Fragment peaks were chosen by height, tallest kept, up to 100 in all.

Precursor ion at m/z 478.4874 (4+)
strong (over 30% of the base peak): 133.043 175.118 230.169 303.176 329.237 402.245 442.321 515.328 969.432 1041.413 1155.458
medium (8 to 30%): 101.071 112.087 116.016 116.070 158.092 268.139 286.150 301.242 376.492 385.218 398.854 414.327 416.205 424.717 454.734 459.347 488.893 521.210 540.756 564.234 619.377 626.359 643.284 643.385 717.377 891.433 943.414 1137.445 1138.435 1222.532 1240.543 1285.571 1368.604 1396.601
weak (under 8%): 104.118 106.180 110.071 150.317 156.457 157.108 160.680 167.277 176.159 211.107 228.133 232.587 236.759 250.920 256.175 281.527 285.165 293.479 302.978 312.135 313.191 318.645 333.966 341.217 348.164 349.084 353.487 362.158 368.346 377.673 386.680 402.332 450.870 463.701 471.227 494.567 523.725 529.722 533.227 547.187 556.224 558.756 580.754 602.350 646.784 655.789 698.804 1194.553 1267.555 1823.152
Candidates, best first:
1. (tmt)-VLC(cam)DNGDNIQLVQR plus a calcium ion in place of two protons (+37.947 Da), site not determined (probable)
Annotation:
immonium Q 101.071
immonium R-NH3 112.087
immonium C(cam) 133.043
y1-H2O 157.108
y1-NH3 158.092
y1 175.118
internal-NI 228.133
intact tag 230.169
y2-H2O 285.165
y2-NH3 286.150
a1 301.242
y2 303.176
b1 329.237
internal-QLV 341.217
y3-NH3 385.218
y3 402.245
a2 414.327
b2 442.321
y4 515.328
y9^2 540.756
b3 602.350
y5-NH3 626.359
y5 643.385
y11-NH3^2 646.784
b4 717.377
b7 1041.413
b8-H2O 1137.445
b8-NH3 1138.435
b8 1155.458
y10 1194.553
a10 1368.604
b10 1396.601

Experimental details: Organism(s): Nematostella vectensis. Enzyme used for proteolysis: trypsin. For these measurements the instrument was Q Exactive.